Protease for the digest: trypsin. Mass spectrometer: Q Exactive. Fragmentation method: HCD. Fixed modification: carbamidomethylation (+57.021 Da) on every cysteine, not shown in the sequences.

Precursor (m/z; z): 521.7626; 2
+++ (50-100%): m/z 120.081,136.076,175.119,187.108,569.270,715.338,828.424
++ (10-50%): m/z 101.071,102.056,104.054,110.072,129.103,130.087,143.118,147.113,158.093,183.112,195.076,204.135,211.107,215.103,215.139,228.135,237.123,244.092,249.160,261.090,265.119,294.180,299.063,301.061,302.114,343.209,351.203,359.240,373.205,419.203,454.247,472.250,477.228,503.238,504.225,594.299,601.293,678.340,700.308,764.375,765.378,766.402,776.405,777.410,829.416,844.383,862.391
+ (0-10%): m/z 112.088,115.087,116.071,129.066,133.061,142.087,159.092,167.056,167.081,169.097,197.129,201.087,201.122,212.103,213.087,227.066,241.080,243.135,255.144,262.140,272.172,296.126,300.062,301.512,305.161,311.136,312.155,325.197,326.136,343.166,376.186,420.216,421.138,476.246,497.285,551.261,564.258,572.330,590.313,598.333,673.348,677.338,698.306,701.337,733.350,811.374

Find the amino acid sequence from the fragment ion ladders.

For precursor m/z 521.7626 and charge 2+: neutral mass 1041.511 Da.

Stepping through the y ions from the C-terminus, beginning from water plus a proton (19.018):
y1 175.119: +156.101 = R
y2 272.172: +97.053 = P
y3 343.209: +71.037 = A
y4 472.250: +129.041 = maybe E
y5 601.293: +129.043 = E
y6 715.338: +114.045 = N
y7 828.424: +113.086 = L/I
From the last y ion to the intact peptide (MH+): 214.09 = a gap that may be D + V (this step gives no order)

b series | from N-terminus | start H+ (1.007):
b2 215.103: +214.096 = a gap that may be D + V (this step gives no order)
b 700.308: +485.205 = an open gap
Going from the last b ion to the whole peptide (MH+ minus water): 324.20 = an open gap

Putting the steps together: <gap 214.096>LNE<gap 129.041>APR. This is not a full sequence. L stands for leucine or isoleucine, which have the same mass.

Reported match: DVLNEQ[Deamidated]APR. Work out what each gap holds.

The gap of 214.096 is DV, calculated 214.095.
The gap of 129.041 is Q[Deamidated], calculated 129.043.
Calculated mass 1041.509 Da; observed 1041.511 Da.

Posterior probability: 0.99
Identified fragments: E immonium at 102.056, R-NH3 immonium at 112.088, y1-NH3 at 158.093, y1 at 175.119, a2 at 187.108, b2 at 215.103, y2-NH3 at 255.144, y2 at 272.172, y3-H2O at 325.197, y3 at 343.209, y4 at 472.250, y5 at 601.293, y6-NH3 at 698.306, b6 at 700.308, y6 at 715.338, y7 at 828.424